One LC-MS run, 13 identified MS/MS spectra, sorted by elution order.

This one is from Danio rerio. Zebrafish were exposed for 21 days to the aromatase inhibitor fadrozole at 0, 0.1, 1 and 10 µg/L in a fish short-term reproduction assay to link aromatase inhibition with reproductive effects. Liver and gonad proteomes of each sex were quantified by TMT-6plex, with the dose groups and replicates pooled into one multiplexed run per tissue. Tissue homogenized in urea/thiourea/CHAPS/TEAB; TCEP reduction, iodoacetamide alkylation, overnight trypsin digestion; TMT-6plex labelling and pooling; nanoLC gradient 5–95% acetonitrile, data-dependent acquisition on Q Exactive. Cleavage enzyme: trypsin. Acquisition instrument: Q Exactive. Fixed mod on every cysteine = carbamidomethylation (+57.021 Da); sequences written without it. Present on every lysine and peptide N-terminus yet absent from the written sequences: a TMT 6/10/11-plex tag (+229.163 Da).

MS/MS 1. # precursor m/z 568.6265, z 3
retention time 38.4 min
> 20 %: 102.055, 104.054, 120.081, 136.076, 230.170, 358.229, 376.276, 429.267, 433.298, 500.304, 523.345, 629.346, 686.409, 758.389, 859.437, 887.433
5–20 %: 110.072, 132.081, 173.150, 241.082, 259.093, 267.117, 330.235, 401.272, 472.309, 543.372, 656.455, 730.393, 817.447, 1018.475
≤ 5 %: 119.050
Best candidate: QAAEEEMYFK (prob. 99%)
Explained peaks:
ion	m/z
y2	523.345
y1	376.276
intact tag	230.170
immonium Y	136.076
b6	887.433
b5	758.389
b4	629.346
b3	500.304
b2	429.267
y3	686.409
b1	358.229
immonium E	102.055
immonium M	104.054
immonium F	120.081
a6	859.437
y4	817.447
a5	730.393
int(EE)	259.093
a1	330.235
int(EE-H2O)	241.082
b7	1018.475
a3	472.309
a2	401.272

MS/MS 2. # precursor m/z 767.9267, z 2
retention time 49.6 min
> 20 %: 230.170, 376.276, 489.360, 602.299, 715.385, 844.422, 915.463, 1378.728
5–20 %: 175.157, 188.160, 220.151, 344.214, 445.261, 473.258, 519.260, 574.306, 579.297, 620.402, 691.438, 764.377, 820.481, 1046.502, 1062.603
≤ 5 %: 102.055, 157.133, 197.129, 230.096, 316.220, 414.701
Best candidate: NEELEAMIK (prob. 99%)
Explained peaks:
ion	m/z
intact tag	230.170
b3	602.299
b6	915.463
b5	844.422
y1	376.276
b4	715.385
y2	489.360
b7	1046.502
y4	691.438
b2	473.258
b1	344.214
y3	620.402
a2	445.261
a3	574.306
y5	820.481
y7	1062.603
a1	316.220
immonium E	102.055

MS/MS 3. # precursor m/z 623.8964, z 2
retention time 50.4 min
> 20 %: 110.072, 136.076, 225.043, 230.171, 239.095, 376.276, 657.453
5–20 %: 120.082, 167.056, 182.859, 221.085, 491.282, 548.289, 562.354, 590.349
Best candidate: GFGVPALK (prob. 90%)
Explained peaks:
ion	m/z
intact tag	230.171
y4	657.453
y1	376.276
a4	562.354
b3	491.282
immonium F	120.082
b4	590.349

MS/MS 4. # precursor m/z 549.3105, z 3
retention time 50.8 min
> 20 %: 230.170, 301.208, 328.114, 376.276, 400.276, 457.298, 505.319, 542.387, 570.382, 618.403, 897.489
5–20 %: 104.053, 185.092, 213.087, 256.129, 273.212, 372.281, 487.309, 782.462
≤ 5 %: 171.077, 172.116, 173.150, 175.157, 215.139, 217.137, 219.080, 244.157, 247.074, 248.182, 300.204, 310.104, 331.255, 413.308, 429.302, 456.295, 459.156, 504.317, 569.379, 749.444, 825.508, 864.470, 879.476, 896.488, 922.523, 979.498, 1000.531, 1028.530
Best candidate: AVGLPDDMIEK (prob. 99%)
Explained peaks:
ion	m/z
y2	505.319
b3	457.298
b4	570.382
b7	897.489
int(PDD)	328.114
y1	376.276
a4	542.387
intact tag	230.170
y3	618.403
b1	301.208
b2	400.276
immonium M	104.053
int(PD)	213.087
b6	782.462
y2-H2O	487.309
a2	372.281
a1	273.212
int(PD-CO)	185.092
a3	429.302
b8	1028.530
y4	749.444
b7-H2O	879.476
int(DM-CO)	219.080
y5	864.470
int(PDDM)	459.156
y6	979.498
int(DM)	247.074
y2-H2O^2	244.157
a8	1000.531

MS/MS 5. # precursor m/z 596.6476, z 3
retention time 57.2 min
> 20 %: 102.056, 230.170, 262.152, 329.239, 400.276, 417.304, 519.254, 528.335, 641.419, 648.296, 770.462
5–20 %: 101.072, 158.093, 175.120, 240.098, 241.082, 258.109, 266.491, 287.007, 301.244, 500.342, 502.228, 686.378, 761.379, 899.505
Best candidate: VAQLEEQLEQESR (prob. 99%)
Explained peaks:
ion	m/z
b3	528.335
y2	262.152
intact tag	230.170
immonium E	102.056
b4	641.419
b2	400.276
b1	329.239
y4	519.254
b5	770.462
y5	648.296
y6	761.379
a3	500.342
y1	175.120
int(EQ-H2O)	240.098
b6	899.505
int(EQ)	258.109
y4-NH3	502.228
immonium Q	101.072
a1	301.244
y1-NH3	158.093

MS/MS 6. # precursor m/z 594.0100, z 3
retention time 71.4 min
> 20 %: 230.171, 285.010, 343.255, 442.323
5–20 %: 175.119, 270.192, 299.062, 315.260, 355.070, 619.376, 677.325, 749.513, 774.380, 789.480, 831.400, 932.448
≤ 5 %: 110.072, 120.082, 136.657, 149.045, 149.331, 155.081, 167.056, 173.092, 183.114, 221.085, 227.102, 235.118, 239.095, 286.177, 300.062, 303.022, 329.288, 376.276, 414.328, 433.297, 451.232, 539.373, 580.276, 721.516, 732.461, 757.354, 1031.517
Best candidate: IVPPIVTGPPEFER (prob. 99%)
Explained peaks:
ion	m/z
b2	442.323
b1	343.255
intact tag	230.171
b5	749.513
y5	677.325
y6	774.380
y1	175.119
y7	831.400
y8	932.448
a1	315.260
y6-NH3	757.354
a2	414.328
a5	721.516
y3	451.232
int(GP)	155.081
b3	539.373
y9	1031.517
immonium F	120.082
int(PE)	227.102
y4	580.276

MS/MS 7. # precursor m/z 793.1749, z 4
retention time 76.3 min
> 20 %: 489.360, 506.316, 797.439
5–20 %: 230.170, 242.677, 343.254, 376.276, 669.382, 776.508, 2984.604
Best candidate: IYYQPVAGGAEDMVQVPGSTTSTVLK (prob. 90%)
Explained peaks:
ion	m/z
b4	797.439
b2	506.316
y2	489.360
y1	376.276
b3	669.382
y5	776.508
intact tag	230.170
b1	343.254

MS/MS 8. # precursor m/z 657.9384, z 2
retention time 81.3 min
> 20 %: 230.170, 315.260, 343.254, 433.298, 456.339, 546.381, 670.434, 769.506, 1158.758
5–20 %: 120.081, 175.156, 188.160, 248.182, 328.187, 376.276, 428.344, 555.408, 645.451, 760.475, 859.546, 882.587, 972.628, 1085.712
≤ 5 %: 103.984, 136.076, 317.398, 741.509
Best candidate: LLVDVIGK (prob. 99%)
Explained peaks:
ion	m/z
intact tag	230.170
b4	670.434
b1	343.254
b2	456.339
y2	433.298
a1	315.260
b5	769.506
y3	546.381
y5	760.475
y4	645.451
y1	376.276
y7	972.628
y6	859.546
b3	555.408
b6	882.587
a2	428.344
int(LVD)	328.187
a5	741.509

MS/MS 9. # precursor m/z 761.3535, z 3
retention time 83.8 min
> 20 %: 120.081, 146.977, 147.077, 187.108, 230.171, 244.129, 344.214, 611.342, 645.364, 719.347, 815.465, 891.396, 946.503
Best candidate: NMIGLGMAENMGDGWETAR (prob. 90%)
Explained peaks:
ion	m/z
b6	815.465
intact tag	230.171
b4	645.364
b1	344.214
y8	891.396
y6	719.347
b7	946.503

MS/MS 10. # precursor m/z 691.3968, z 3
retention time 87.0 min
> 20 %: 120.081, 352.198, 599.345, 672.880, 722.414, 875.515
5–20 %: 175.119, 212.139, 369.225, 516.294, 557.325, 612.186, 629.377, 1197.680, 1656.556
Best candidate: STRPGVAIADFVIFPPR (prob. 90%)
Explained peaks:
ion	m/z
b10^2	599.345
immonium F	120.081
b12^2	722.414
y3-NH3	352.198
y7	875.515
b11^2	672.880
y3	369.225
y5	629.377
b3-NH3	557.325
b10	1197.680
y4	516.294
y1	175.119

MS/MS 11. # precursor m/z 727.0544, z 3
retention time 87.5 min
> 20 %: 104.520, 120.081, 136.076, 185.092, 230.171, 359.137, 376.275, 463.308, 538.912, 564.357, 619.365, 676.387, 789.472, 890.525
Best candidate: IFEGLTTEQGFYTSK (prob. 99%)
Explained peaks:
ion	m/z
y3	564.357
intact tag	230.171
b3	619.365
b4	676.387
y1	376.275
immonium F	120.081
immonium Y	136.076
b5	789.472
y2	463.308
b6	890.525

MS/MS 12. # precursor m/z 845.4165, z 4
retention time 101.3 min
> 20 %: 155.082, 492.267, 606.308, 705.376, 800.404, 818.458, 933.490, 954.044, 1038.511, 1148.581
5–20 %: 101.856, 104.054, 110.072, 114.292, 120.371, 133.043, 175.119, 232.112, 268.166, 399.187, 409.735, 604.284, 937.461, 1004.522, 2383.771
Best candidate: FDNVLDASGMCVLPGLVDAHTHPVWAGDR (prob. 90%)
Explained peaks:
ion	m/z
b4	705.376
b6	933.490
y7	800.404
b5	818.458
b3	606.308
b2	492.267
y9	1038.511
b9	1148.581
int(PG)	155.082
immonium H	110.072
immonium C(cam)	133.043
y8	937.461
b7	1004.522
y5	604.284
y1	175.119
immonium M	104.054
int(LPG)	268.166

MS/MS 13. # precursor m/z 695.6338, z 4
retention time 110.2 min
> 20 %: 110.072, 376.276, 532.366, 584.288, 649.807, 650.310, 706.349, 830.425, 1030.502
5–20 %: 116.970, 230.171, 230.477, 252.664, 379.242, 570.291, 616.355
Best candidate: DEGWLAEHMLILGITNPQGVK (prob. 90%)
Explained peaks:
ion	m/z
immonium H	110.072
b7	1030.502
b8^2	584.288
y3	532.366
b10^2	706.349
b9^2 13C	650.310
b9^2	649.807
y1	376.276
b5	830.425
y5^2	379.242
intact tag	230.171